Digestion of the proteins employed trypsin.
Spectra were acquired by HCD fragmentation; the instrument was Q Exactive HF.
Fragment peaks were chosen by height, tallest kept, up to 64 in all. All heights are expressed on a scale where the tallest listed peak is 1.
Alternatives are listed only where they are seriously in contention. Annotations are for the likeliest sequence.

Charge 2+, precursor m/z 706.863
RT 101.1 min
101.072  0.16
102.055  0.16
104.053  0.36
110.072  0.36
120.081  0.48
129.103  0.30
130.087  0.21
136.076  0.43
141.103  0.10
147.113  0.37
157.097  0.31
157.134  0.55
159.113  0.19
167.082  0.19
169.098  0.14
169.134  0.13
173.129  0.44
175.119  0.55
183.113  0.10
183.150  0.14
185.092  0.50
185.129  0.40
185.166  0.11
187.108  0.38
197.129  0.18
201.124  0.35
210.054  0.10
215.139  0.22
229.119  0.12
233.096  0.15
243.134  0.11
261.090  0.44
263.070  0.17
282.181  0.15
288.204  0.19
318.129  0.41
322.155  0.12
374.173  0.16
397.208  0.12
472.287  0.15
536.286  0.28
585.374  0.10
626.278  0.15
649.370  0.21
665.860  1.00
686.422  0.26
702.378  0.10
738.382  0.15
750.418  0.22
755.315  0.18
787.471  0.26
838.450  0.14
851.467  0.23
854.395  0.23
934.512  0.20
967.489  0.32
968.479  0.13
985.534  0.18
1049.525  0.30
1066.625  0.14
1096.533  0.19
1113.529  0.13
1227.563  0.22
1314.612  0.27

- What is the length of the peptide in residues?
  Number of residues: 12.

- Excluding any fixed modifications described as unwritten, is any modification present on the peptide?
  Yes, the peptide has oxidation on M5 and oxidation on M11.

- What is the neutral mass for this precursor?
  Applying (m/z − 1.00728) × 2 yields 1411.711 Da.

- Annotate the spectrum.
  175.12	y1
322.16	y2
536.29	y4
649.37	y5
750.42	y6
851.47	y7
1113.53	y9
187.11	b2
472.29	y4-CH4SO
585.37	y5-CH4SO
686.42	y6-CH4SO
787.47	y7-CH4SO
1049.53	y9-CH4SO
169.10	b2-H2O
282.18	b3-H2O
397.21	b4-H2O
159.11	a2
104.05	imm M

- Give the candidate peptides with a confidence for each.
  #1 VSLDM[+15.9949]TTLTIM[+15.9949]R, 99%

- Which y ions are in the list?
  y1, y2, y4, y5, y6, y7 and y9.

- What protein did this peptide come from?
  Probable 26S proteasome regulatory subunit 10B (rpt-4, O17071, Caenorhabditis elegans), residues 115 to 126.

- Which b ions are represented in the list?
  b2.

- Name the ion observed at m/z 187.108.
  Peak m/z 187.108 -> b2: the first 2 residues (VS), charge 1+.